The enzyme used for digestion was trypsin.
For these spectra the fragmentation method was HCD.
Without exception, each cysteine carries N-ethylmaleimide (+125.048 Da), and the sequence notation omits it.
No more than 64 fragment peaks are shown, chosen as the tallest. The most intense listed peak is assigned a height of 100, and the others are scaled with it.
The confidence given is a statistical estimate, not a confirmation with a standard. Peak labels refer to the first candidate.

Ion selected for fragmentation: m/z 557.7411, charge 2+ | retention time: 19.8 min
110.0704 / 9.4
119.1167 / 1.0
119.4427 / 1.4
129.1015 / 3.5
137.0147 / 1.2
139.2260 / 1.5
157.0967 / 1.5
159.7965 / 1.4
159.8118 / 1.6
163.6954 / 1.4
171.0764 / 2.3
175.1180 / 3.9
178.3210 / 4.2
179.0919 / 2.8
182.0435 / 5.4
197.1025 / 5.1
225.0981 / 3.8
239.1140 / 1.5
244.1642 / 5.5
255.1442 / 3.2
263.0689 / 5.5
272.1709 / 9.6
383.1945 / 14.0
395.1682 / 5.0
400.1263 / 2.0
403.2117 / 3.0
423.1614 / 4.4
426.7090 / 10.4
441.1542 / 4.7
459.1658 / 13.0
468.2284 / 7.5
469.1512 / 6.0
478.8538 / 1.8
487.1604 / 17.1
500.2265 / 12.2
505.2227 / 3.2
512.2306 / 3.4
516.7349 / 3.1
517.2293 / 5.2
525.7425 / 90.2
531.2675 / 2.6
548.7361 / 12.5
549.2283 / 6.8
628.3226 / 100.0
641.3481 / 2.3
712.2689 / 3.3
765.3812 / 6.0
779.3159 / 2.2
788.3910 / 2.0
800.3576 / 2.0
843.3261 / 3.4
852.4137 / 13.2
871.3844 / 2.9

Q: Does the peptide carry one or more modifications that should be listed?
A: Reportable modification: yes; oxidation on M2.

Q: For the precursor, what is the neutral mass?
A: 1113.468 Da, which is the difference m/z − 1.00728 multiplied by 2.

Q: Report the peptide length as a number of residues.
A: Length: 9 residues.

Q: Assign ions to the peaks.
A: Imm-H at 110.0704, y1 at 175.1180, internal SH-CO at 197.1025, internal SH at 225.0981, y2-NH3 at 255.1442, b2 at 263.0689, y2 at 272.1709, y6^2+ at 383.1945, y3 at 403.2117, b4-CH4SO at 423.1614, y7^2+ at 426.7090, a4 at 459.1658, y8-CH4SO^2+ at 468.2284, b4-H2O at 469.1512, b4 at 487.1604, y8^2+ at 500.2265, parent-CH4SO^2+ at 525.7425, y4 at 531.2675, parent-H2O^2+ at 548.7361, parent-NH3^2+ at 549.2283, y5 at 628.3226, b6 at 712.2689, y6 at 765.3812, b7-CH4SO at 779.3159, y7 at 852.4137

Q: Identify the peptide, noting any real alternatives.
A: DM(ox)SHPQMPR
Chance of being right: 99%
Next best: none